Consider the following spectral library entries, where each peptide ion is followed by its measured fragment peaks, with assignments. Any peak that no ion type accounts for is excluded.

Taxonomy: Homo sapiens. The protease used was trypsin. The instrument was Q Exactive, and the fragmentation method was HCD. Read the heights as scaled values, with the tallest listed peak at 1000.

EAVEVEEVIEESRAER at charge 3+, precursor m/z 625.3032
158.0931 (175) [y(1)-NH3]
173.0925 (235) [a(2)]
175.1195 (1000) [y(1)]
183.0759 (212) [b(2)-H2O]
201.0884 (234) [b(2)]
282.1467 (253) [b(3)-H2O]
309.6709 (176) [y(5)(2+)]
374.1920 (119) [y(6)(2+)]
411.1885 (125) [b(4)-H2O]
495.2532 (156) [y(8)(2+)]
544.7929 (231) [y(9)(2+)]
609.3112 (237) [y(10)(2+)]
664.8302 (130) [y(11)-H2O(2+)]
673.8362 (420) [y(11)(2+)]
723.3671 (316) [y(12)(2+)]
723.8669 (340) [y(12)(2+) 13C]
778.8801 (123) [y(13)-H2O(2+)]
779.3828 (169) [y(13)-NH3(2+)]
787.8865 (239) [y(13)(2+)]
Match confidence: 0.90

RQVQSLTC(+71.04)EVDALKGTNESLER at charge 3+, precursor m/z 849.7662
157.1093 (39) [y(1)-H2O]
175.1195 (169) [y(1)]
215.1031 (29) [internal VD]
242.1867 (36) [internal LK]
276.1028 (42) [internal TC(+71.04)]
285.1677 (31) [b(2)]
286.1398 (30) [internal VDA]
304.0974 (57) [internal C(+71.04)E]
304.1624 (30) [y(2)]
384.2350 (55) [b(3)]
403.1637 (32) [internal C(+71.04)EV]
405.1451 (36) [internal TC(+71.04)E]
407.2339 (63) [b(7)(2+)]
504.2808 (155) [y(4)]
508.7585 (26) [y(9)-NH3(2+)]
512.2960 (127) [b(4)]
517.2687 (166) [y(9)(2+)]
518.1924 (54) [internal C(+71.04)EVD]
558.7812 (73) [b(9)(2+)]
573.8108 (35) [y(10)(2+)]
581.3154 (34) [b(5)-H2O]
599.3265 (82) [b(5)]
608.3082 (34) [b(10)(2+)]
609.3304 (62) [y(11)(2+)]
633.3212 (36) [y(5)]
665.8223 (48) [b(11)(2+)]
666.8394 (25) [y(12)(2+)]
684.4190 (39) [a(6)]
712.4127 (170) [b(6)]
747.3648 (75) [y(6)]
795.4523 (60) [b(7)-H2O]
796.4409 (38) [b(7)-NH3]
813.4592 (214) [b(7)]
844.0913 (31) [p-NH3(3+)]
887.4218 (69) [y(8)-H2O]
905.4347 (1000) [y(8)]
987.5074 (79) [b(8)]
1016.4999 (28) [y(9)-NH3]
1033.5308 (389) [y(9)]
1088.5482 (29) [a(9)]
1116.5510 (171) [b(9)]
1146.6132 (85) [y(10)]
1215.6128 (39) [b(10)]
1217.6511 (72) [y(11)]
1330.6447 (135) [b(11)]
1332.6719 (96) [y(12)]
1401.6847 (48) [b(12)]
1514.7765 (61) [b(13)]
Match confidence: 0.90